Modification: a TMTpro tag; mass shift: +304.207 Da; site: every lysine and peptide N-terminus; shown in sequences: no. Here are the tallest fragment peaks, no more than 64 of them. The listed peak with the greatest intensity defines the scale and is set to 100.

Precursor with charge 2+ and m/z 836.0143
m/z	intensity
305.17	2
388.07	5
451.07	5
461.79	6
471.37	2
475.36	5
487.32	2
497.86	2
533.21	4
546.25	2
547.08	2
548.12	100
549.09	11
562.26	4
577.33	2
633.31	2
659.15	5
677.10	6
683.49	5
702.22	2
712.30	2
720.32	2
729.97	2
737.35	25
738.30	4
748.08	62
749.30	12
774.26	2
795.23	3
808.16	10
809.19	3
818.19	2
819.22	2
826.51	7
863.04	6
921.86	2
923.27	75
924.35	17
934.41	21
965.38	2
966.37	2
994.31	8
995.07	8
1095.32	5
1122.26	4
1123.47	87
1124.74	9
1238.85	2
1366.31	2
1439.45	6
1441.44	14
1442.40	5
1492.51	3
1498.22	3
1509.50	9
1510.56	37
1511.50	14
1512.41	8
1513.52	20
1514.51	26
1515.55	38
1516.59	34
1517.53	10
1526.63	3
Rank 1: KADAEPK
Probability correct: 99%
Modified residues: only the fixed ones
Cleavages seen: 6 of 6
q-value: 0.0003
Observed mass: 1670.014 Da
Annotation: 451.07 y1, 548.12 y2, 549.09 y2+i, 659.15 y3-H2O, 677.10 y3, 737.35 b1, 738.30 b1+i, 748.08 y4, 808.16 b2, 809.19 b2+i, 863.04 y5, 923.27 b3, 924.35 b3+i, 934.41 y6, 994.31 b4, 1095.32 a5, 1123.47 b5

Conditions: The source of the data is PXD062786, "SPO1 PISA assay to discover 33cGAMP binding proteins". Sample from Bacillus phage SPO1. Digestion enzyme: trypsin. Instrument = Orbitrap Eclipse; fragmentation = CID. Fragment masses are of low resolution, good to about 0.5 m/z.